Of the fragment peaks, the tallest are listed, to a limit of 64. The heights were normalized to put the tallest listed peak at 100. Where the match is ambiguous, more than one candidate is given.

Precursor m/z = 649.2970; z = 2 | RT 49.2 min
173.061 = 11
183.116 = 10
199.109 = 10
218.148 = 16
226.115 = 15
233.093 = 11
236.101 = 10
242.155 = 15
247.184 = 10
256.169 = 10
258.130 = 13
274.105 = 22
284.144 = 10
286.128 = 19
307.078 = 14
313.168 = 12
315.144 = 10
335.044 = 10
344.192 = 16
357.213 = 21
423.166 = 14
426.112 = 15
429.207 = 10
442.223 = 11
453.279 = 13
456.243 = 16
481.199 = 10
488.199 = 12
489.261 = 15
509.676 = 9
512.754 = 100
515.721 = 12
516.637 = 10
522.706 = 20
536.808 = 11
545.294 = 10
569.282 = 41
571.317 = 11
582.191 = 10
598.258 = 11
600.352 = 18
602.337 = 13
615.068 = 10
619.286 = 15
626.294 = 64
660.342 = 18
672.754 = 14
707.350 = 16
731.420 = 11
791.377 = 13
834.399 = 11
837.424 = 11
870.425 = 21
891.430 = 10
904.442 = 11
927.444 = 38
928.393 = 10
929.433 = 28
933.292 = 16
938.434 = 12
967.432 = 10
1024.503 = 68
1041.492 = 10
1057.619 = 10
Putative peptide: DGTPGMIGYGMAK
Estimated probability: 0.99
Modifications: none; Elemental formula: C55H88N14O18S2; Backbone bonds with an ion: 6 of 12; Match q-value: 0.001; Precursor neutral mass: 1296.579 Da; Cleavage: one end was not made by the enzyme; Stretches of unproven order: D1-T3, M6-I7, Y9-M11, A12-K13
Assignments: 218.148 y2, 274.105 b3, 512.754 y10(2+), 569.282 y5, 626.294 y6, 870.425 y8, 927.444 y9, 1024.503 y10

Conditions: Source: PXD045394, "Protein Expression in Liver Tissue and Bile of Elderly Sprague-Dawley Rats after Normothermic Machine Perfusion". In terms of species, the sample is from Rattus norvegicus. Recorded for this sample: strain: Sprague-Dawley; material: liver tissue. Protease used: trypsin. Instrument | impact II.